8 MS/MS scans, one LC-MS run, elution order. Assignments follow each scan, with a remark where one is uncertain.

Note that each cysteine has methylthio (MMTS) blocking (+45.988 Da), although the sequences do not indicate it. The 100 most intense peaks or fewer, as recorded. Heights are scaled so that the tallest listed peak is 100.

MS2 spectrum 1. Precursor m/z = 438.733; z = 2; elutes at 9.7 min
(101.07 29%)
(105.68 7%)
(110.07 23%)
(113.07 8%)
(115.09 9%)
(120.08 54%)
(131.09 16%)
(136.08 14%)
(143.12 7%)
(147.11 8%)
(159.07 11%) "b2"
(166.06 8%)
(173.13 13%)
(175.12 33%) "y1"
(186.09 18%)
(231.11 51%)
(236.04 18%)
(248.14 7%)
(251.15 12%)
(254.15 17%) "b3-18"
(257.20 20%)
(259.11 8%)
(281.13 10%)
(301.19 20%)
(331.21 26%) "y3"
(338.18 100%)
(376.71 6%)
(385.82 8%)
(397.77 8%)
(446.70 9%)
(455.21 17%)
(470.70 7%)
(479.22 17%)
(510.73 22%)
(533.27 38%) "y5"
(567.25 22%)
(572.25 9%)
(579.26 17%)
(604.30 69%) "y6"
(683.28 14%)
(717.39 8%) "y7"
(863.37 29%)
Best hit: GTLASDGVR isolated at M+1 [near certain, 99%]

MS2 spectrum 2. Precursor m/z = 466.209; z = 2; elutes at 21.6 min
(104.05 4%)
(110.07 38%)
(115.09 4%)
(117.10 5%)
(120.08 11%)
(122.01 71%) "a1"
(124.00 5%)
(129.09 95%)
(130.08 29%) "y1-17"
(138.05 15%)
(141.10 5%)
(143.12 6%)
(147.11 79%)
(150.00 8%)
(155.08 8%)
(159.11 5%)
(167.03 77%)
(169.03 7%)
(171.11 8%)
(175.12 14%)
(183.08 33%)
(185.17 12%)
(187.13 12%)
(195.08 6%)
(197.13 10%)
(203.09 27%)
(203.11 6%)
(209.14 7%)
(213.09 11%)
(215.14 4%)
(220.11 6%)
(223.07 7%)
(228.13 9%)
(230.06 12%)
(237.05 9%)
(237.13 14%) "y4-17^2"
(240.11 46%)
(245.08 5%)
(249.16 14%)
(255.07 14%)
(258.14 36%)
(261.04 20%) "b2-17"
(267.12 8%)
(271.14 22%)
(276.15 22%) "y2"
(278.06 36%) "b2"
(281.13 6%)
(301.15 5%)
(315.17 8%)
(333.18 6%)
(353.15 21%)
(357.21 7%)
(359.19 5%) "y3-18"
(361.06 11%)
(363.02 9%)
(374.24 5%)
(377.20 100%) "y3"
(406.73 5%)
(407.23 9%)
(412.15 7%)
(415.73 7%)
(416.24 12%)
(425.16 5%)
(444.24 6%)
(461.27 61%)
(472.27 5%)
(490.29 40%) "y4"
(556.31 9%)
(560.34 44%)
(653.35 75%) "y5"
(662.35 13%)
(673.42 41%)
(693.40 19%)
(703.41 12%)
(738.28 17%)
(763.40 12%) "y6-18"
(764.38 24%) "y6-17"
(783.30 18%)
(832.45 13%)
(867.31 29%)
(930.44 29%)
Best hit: CQYITEK isolated at M+1 [near certain, 98%]

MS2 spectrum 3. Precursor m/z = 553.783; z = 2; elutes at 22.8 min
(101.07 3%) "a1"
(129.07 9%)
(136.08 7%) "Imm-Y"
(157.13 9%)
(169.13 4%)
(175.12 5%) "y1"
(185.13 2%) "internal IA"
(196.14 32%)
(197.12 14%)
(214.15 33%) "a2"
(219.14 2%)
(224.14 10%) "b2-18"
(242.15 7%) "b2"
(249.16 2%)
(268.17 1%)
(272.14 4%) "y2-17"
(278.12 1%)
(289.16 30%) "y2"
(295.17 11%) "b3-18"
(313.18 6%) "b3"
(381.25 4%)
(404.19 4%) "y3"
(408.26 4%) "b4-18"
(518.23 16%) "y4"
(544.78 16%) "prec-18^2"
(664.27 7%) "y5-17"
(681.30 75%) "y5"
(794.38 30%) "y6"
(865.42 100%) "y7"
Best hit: QIAIYNDNR [near certain, 99%]

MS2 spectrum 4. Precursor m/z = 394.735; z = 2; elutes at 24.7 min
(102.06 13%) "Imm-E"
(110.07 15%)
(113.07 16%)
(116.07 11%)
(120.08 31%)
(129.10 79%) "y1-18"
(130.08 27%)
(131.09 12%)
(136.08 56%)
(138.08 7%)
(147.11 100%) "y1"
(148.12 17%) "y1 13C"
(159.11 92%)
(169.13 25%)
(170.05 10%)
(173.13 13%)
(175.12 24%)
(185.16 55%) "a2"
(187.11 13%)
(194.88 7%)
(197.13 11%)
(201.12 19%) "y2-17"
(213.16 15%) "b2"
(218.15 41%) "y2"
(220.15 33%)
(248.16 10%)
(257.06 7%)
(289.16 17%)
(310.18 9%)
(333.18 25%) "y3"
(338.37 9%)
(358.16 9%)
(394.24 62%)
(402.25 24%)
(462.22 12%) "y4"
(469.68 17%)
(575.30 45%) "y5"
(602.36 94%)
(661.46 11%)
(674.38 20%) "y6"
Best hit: LVLEDAK isolated at M+1 [near certain, 99%]

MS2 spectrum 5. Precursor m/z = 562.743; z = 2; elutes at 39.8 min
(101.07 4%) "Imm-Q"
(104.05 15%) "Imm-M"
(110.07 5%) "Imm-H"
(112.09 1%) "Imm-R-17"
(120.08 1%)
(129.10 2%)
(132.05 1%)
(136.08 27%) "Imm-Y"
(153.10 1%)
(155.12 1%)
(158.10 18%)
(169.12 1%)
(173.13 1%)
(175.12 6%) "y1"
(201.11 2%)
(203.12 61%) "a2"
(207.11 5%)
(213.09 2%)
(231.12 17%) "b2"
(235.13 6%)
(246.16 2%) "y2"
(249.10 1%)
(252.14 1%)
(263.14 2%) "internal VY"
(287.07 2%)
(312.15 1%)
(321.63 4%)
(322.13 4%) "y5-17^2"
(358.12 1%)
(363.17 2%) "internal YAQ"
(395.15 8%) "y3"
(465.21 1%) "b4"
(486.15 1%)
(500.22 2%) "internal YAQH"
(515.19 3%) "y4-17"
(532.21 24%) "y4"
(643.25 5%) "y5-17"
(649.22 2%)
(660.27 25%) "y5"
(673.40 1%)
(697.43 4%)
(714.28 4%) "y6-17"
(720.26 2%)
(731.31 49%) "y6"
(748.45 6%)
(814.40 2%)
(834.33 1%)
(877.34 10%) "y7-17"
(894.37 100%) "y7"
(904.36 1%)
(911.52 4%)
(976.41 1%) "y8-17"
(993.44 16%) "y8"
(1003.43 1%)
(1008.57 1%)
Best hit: MVYAQHCAR [near certain, 99%]

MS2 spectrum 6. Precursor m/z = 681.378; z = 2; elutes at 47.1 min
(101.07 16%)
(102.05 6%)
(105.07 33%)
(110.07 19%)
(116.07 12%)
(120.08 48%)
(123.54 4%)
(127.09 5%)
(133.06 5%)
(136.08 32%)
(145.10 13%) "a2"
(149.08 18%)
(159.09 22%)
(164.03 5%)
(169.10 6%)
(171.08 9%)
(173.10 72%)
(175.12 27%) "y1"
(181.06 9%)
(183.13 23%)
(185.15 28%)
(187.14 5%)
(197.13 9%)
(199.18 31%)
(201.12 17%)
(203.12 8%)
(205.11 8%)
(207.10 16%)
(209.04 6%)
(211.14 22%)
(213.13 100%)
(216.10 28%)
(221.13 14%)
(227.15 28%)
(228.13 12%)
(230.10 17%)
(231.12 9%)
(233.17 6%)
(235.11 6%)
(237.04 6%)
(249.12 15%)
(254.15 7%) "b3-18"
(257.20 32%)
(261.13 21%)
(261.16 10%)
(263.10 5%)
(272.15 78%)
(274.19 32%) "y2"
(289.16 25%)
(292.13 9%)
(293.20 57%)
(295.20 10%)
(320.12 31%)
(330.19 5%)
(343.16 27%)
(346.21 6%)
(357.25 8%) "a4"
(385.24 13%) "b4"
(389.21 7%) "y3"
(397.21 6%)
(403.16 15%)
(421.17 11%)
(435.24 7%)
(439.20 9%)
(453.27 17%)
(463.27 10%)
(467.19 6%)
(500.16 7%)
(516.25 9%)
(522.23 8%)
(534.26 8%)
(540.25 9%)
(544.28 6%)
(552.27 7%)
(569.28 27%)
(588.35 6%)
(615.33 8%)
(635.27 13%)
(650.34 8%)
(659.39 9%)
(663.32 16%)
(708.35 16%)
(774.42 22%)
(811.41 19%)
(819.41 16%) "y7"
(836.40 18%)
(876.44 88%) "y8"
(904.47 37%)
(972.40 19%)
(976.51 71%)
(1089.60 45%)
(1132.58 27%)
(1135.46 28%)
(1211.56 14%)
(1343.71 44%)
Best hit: TAVIVGTITDDVR isolated at M+2 [likely, 65%]

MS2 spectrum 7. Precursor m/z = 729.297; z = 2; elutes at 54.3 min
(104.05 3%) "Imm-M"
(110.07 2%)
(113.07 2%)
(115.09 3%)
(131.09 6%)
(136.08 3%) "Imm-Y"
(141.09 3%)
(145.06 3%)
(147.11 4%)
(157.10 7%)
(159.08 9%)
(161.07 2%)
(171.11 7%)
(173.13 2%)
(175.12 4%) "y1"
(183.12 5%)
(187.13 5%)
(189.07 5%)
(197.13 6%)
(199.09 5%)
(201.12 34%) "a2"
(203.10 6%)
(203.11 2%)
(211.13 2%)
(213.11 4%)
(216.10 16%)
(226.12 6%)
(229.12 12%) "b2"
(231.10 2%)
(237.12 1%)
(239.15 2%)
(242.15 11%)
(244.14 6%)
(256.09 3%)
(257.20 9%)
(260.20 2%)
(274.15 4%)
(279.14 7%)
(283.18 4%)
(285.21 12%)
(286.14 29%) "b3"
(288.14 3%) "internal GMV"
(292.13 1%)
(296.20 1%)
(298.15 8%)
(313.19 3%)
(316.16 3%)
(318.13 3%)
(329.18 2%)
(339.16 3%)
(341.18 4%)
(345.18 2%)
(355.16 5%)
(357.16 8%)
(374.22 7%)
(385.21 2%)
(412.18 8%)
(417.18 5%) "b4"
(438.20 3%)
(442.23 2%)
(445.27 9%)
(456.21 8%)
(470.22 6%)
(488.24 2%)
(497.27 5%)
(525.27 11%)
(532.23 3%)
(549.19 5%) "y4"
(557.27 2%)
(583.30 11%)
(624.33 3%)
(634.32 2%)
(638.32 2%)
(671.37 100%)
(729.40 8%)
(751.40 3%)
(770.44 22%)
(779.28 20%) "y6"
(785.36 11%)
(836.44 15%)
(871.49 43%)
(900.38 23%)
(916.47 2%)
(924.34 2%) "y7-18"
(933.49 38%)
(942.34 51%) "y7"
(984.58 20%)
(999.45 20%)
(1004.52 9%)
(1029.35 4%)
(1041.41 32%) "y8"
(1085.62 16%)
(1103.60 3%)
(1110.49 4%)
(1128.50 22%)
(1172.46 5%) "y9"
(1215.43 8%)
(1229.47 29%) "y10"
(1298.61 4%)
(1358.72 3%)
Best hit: DIGMVYTEQCD[Dehydrated]R [likely, 75%] / DIGMVYT[Dehydrated]EQCDR [long shot, 5%]

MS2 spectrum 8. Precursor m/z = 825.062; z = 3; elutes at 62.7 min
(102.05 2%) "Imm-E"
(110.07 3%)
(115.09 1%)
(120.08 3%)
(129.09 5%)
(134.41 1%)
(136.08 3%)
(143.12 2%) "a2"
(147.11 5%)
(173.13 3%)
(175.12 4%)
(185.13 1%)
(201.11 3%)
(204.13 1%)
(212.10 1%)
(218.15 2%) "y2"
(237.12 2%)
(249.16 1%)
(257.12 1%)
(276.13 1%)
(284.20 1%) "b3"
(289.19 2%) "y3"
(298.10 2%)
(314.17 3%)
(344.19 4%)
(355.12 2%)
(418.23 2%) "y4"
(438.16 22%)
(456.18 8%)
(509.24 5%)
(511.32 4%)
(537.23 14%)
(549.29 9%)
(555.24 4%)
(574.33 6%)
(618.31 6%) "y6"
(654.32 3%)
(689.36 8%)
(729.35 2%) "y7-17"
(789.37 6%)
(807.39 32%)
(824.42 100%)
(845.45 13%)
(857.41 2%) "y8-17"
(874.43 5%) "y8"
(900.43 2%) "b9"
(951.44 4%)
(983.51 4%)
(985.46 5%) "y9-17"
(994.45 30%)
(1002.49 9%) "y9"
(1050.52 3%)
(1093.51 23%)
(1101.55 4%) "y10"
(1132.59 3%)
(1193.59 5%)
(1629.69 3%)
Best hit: VALEAAEDTLDNEVQQQAEEAAK isolated at M+1 [very likely, 85%]

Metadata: Sample species: Acipenser baerii. The protease used was trypsin. The peptides were measured on Orbitrap Exploris 480.